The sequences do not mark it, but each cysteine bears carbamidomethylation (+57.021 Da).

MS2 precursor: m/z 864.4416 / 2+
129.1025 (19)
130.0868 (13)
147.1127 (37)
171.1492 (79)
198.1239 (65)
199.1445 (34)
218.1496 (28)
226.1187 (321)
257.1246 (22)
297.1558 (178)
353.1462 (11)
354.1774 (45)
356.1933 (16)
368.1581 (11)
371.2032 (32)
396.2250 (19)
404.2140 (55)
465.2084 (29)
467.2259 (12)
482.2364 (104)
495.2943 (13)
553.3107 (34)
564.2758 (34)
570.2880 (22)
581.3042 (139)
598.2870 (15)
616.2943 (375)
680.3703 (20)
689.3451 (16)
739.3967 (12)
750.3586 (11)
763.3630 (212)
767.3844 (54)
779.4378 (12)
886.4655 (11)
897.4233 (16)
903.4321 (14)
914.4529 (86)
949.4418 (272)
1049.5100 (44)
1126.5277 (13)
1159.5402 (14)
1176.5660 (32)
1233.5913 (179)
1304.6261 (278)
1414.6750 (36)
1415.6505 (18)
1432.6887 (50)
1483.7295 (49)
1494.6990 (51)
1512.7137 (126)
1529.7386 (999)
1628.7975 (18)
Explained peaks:
129.10	y1-H2O
130.09	y1-NH3
147.11	y1
171.15	a2
198.12	int PQ-CO
199.14	b2
218.15	y2
226.12	int PQ
257.12	int QAG
297.16	int PQA
354.18	int PQAG
356.19	int AGQV
396.23	int VPQA
404.21	y4
482.24	int PQAGQ
495.29	b5
581.30	int PQAGQV
598.29	y6-H2O
616.29	y6
680.37	b7
763.36	y7
779.44	b8
949.44	y8
1159.54	y10-NH3
1176.57	y10
1233.59	y11
1304.63	y12
1414.68	y13-H2O
1415.65	y13-NH3
1432.69	y13
1512.71	y14-NH3
1529.74	y14
1628.80	y15
Suggested sequence: VVPQAGQVWFPDS(+27.99)AAK, fairly high, 90%
Modified residues: formylation on S13
Molecular formula: C80H118N20O23
Calculated monoisotopic mass: 1726.8679 Da
Error: +0.4 ppm
Explained intensity: 87%
Backbone bonds with an ion: 13 of 15

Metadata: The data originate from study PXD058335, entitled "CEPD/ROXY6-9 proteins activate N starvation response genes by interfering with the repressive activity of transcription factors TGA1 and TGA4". This sample is of Arabidopsis thaliana origin. Sample conditions: strain: Col-0; material: root; treatment: biotin 150 µM, 1 h; extract: streptavidin pull-down of biotinylated proteins. The proteins were cleaved with trypsin. Measured on Q Exactive HF. Fragments with a clear isotope pattern were recalculated as singly charged ions.